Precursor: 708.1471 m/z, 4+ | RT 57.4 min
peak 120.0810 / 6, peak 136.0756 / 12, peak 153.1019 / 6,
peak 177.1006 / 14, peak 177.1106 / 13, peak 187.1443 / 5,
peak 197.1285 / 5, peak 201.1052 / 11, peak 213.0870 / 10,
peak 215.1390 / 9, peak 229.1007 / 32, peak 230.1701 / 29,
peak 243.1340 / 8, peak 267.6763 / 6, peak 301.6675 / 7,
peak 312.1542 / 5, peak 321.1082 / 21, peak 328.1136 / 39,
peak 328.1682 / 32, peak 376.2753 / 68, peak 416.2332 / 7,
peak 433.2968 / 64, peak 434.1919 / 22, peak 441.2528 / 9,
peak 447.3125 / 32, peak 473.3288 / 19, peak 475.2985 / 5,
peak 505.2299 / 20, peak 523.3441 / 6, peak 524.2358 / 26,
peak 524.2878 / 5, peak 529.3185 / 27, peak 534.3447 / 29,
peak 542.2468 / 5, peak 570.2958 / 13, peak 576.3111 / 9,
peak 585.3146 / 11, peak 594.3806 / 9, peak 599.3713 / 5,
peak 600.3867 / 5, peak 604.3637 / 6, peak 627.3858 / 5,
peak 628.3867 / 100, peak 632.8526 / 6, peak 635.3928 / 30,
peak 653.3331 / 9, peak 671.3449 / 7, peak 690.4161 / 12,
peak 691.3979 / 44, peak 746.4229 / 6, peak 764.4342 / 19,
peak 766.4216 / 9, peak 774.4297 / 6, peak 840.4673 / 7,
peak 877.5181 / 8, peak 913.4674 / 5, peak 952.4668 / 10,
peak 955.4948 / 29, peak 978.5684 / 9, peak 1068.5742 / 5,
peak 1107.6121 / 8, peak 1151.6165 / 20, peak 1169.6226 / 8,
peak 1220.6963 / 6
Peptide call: (+229.16)-GELVPDDITIPMVLETLETTGK(+229.16) - secure, 99%
Modifications: a TMT 6/10/11-plex tag on the N-terminus and a TMT 6/10/11-plex tag on K22
Calculated monoisotopic mass: 2828.5499 Da
Neutral mass: 2828.559 Da
Residues the ladder does not order: G1-E2, P5-D6, P11-V13
Assigned peaks: {"IT-CO internal": 187.1443, "VP internal": 197.1285, "PM-CO internal": 201.1052, "PD internal": 213.0870, "IT internal": 215.1390, "PM internal": 229.1007, "whole tag": 230.1701, "EL internal": 243.1340, "y3^2": 267.6763, "VPD internal": 312.1542, "PDD internal": 328.1136, "PMV internal": 328.1682, "y1": 376.2753, "b2": 416.2332, "y2": 433.2968, "IPMV internal": 441.2528, "b3": 529.3185, "y3": 534.3447, "PDDIT internal": 542.2468, "PMVLE internal": 570.2958, "b4": 628.3867, "y4": 635.3928, "PMVLET internal": 671.3449, "y5-H2O": 746.4229, "y5": 764.4342, "y12^2": 774.4297, "b6": 840.4673, "y6": 877.5181, "b7": 955.4948, "y7": 978.5684, "b8": 1068.5742, "y8": 1107.6121, "b9-H2O": 1151.6165, "b9": 1169.6226, "y9": 1220.6963}

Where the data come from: In terms of species, the sample is from Oceanidesulfovibrio marinus. Proteins were cut into peptides with trypsin. Fragmentation was carried out by HCD, with Q Exactive Plus as the instrument.